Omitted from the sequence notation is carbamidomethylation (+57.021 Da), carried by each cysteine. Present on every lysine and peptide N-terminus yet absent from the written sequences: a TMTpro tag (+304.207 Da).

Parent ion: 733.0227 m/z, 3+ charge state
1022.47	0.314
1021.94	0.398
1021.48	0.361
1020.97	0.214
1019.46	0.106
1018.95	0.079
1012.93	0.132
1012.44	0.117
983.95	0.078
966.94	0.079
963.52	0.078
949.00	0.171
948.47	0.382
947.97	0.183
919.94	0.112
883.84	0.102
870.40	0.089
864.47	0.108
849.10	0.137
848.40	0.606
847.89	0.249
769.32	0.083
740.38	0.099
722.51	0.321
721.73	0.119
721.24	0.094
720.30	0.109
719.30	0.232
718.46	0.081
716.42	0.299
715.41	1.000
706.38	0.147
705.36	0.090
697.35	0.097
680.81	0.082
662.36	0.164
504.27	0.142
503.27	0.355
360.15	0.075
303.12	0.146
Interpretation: ELDRDETLSDTDAEQR
Conf.: 0.90
Mods: only the fixed ones; Formula: C82[13C]7H146N24[15N]2O38; Precursor error: -0.2 ppm; Intensity explained: 28%; Bonds covered: 6 of 15; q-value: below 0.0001; From protein: non-specific serine/threonine protein kinase (KY5_4865, A0A291QEK8); Location: 54-69; Order taken from the database: E1-D3, R4-D10, T11-D12
Ions assigned: 303.12 -> y2 +QR, 503.27 -> y4 +AE, 719.30 -> y6 +TD, 360.15 -> y6 2+, 662.36 -> b3 +ELD, 848.40 -> b12 2+, 883.84 -> b13 2+ +A, 947.97 -> b14 2+ +E, 1012.44 -> b15 2+ +Q, 504.27 -> y4 isotope, 720.30 -> y6 isotope

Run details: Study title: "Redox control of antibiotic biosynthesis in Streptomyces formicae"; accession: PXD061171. The sample derives from Streptomyces formicae. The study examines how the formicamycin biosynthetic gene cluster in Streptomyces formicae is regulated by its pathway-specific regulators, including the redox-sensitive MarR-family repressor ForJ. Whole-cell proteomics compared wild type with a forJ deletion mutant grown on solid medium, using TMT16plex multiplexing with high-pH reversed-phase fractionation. Conditions of this sample: material: whole-cell biomass; medium: SFM agar; time: 5 days growth. The digestion used trypsin. For these measurements the instrument was Orbitrap Eclipse and fragmentation was done by CID. Expect fragment mass errors of up to 0.5 m/z.